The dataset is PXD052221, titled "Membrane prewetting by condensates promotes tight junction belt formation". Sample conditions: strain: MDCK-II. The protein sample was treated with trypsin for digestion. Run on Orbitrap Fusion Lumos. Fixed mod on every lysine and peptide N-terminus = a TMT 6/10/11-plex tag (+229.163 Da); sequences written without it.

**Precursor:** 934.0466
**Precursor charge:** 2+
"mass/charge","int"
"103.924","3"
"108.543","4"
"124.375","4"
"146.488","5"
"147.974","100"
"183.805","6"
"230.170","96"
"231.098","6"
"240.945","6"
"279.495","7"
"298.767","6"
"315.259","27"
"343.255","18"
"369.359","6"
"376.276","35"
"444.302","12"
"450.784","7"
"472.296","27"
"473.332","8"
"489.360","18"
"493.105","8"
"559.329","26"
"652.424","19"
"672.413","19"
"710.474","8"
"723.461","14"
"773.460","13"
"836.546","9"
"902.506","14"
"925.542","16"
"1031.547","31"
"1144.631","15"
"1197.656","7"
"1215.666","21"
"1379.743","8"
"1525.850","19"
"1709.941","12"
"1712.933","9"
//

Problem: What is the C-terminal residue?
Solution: Lysine (K)

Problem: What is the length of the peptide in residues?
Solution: The peptide is 12 residues long.

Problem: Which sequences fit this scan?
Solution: IESLTEELAYLK (firm)

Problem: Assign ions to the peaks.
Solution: [(230.170, "whole tag"), (231.098, "TE internal"), (315.259, "a1"), (343.255, "b1"), (376.276, "y1"), (444.302, "a2"), (472.296, "b2"), (489.360, "y2"), (559.329, "b3"), (652.424, "y3"), (672.413, "b4"), (723.461, "y4"), (773.460, "b5"), (836.546, "y5"), (902.506, "b6"), (1031.547, "b7"), (1144.631, "b8"), (1197.656, "b9-H2O"), (1215.666, "b9")]

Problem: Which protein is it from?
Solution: Keratin, type I cytoskeletal 10 (KRT10, Q6EIZ0), residues 263 to 274 (shared; other genes: 5).

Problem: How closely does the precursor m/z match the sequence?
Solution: The calculated m/z equals 934.0451; accordingly, the error equals +1.6 ppm.

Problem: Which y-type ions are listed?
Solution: y1, y2, y3, y4 and y5.

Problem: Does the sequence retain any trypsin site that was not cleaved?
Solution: None present.